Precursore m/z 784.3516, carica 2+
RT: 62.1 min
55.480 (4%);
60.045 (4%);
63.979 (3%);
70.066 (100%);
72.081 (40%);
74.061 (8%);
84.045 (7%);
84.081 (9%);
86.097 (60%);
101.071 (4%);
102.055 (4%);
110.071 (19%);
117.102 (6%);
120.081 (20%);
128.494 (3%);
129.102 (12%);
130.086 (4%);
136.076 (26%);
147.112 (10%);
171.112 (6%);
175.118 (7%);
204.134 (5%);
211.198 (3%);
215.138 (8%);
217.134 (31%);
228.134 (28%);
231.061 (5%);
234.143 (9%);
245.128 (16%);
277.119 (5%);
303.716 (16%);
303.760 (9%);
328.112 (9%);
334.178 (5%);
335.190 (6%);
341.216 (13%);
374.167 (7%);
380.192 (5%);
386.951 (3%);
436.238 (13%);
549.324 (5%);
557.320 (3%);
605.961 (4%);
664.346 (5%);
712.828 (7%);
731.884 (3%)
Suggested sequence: DDPFENWDITTSK [almost certain, 99%]
Mods: none | Elemental formula: C69H98N16O26 | Precursor error: +3.1 ppm | Share of listed intensity explained: 61% | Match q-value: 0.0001 | Protein: Cell division protein FtsZ (ftsZ, A0A3F3GWZ9) | Taxon: Fructobacillus tropaeoli | Residues whose order the peaks leave open: F4-W7
Peak labels:
immonium S	60.045
immonium P	70.066
immonium T	74.061
immonium E-18	84.045
immonium K-17	84.081
immonium L/I	86.097
immonium E	102.055
immonium F	120.081
y1-18	129.102
y1-17	130.086
y1	147.112
int. IT	215.138
int. PF-28	217.134
b2	231.061
y2	234.143
int. PF	245.128
int. FE	277.119
b3	328.112
y3	335.190
int. PFE	374.167
y4	436.238
y5	549.324
y6	664.346

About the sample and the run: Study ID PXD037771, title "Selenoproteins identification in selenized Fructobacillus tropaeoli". Sample origin: Fructobacillus tropaeoli. Cell-free extract separated by SEC (Superdex 200) with ICP-MS detection of Se; main peak collected, reduced (DTT), alkylated (iodoacetamide), trypsin digested on filter; nanoLC C18 90 min gradient, Q Exactive HF MS/MS. Protease used: trypsin. Acquired on Q Exactive HF with HCD.